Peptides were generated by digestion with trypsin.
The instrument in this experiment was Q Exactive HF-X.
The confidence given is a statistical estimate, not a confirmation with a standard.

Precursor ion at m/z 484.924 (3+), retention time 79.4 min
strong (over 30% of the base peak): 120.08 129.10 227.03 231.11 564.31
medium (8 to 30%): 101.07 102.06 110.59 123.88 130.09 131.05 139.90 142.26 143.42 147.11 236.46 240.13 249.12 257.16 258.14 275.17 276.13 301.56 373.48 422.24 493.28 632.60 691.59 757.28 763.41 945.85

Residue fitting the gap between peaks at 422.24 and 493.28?
Gap: 71.04 | Match: alanine (A) | Residue mass: 71.04

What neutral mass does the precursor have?
1451.750 Da = 3 × (m/z − 1.00728).

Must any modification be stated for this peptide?
No, there is none to report.

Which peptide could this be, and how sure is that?
KEFTPSAQAAFQK, probability 90%

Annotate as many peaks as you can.
101.07  imm Q
102.06  imm E
120.08  imm F
129.10  y1-H2O+
130.09  y1-NH3+
147.11  y1+
231.11  int FT-H2O
240.13  b2-H2O+
249.12  int FT
257.16  y2-H2O+
258.14  b2+
275.17  y2+
276.13  int FQ
422.24  y3+
493.28  y4+
564.31  y5+
763.41  y7+

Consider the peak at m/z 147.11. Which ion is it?
The ion at m/z 147.11 is y1+, corresponding to the last residue (K), charge 1+.

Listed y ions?
y1, y2, y3, y4, y5 and y7.

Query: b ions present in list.
b2.

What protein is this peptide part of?
Globin a1 (Hbb-b1, Q62669), residues 121 to 133 (not unique: other genes encoding it, 4).